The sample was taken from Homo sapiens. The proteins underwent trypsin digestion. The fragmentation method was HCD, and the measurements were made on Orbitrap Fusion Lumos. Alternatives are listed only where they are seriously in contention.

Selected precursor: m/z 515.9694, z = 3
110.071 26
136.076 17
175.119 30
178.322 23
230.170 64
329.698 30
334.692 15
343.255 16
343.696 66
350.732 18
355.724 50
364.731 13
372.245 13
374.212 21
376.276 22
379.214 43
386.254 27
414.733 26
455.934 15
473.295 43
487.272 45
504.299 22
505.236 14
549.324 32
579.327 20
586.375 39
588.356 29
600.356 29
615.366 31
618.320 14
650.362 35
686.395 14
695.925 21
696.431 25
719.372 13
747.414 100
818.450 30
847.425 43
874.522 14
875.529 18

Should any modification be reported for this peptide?
Yes, as follows: a TMT 6/10/11-plex tag on K4.

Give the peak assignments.
m/z 175.12: y1 +R
m/z 579.33: y4 +QYI
m/z 650.36: y5 +A
m/z 747.41: y6 +P
m/z 374.21: y6^2
m/z 818.45: y7 +A
m/z 615.37: b4
m/z 364.73: b5^2 +L
m/z 686.40: b11^2
m/z 355.72: b5-H2O^2
m/z 586.38: internal DK[+229.1629]L
m/z 136.08: immonium Y
m/z 230.17: whole tag

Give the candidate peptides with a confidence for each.
AADK[+229.1629]LAPAQYIR - near certain, 99%